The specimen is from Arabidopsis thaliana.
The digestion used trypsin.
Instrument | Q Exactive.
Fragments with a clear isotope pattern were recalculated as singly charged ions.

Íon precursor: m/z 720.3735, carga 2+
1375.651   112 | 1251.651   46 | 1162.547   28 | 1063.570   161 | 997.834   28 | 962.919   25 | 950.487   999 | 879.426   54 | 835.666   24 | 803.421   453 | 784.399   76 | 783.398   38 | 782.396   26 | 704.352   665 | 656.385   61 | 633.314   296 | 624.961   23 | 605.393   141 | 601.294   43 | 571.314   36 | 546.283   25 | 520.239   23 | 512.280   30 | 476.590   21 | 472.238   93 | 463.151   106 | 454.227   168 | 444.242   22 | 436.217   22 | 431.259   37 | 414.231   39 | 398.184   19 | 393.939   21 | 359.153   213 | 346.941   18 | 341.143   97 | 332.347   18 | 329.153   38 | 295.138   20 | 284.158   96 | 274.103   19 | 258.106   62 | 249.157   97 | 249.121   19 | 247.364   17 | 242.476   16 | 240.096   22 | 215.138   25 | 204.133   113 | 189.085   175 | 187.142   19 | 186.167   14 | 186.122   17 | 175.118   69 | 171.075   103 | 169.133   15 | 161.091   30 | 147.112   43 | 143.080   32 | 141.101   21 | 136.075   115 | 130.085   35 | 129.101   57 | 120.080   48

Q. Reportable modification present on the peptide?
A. No modifications to list.

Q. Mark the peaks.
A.
mz,ion
147.112,y1
204.133,y2
431.259,y4
546.283,y5
633.314,y6
704.352,y7
803.421,y8
950.487,y9
1063.570,y10
1251.651,y12
189.085,b2
129.101,y1-18
130.085,y1-17
186.122,y2-18
414.231,y4-17
171.075,b2-18
258.106,b3-18
359.153,b4-18
472.238,b5-18
161.091,a2
187.142,internal TL-28
215.138,internal TL
274.103,internal ASD
120.080,F immonium

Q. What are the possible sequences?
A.
1. STSTLFVASDQVGK (confidence 0.99)

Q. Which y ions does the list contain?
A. y1, y2, y4, y5, y6, y7, y8, y9, y10 and y12.

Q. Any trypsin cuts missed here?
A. There are none.

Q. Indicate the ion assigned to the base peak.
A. The ion y9 accounts for m/z 950.487: the last 9 residues (FVASDQVGK), charge 1+.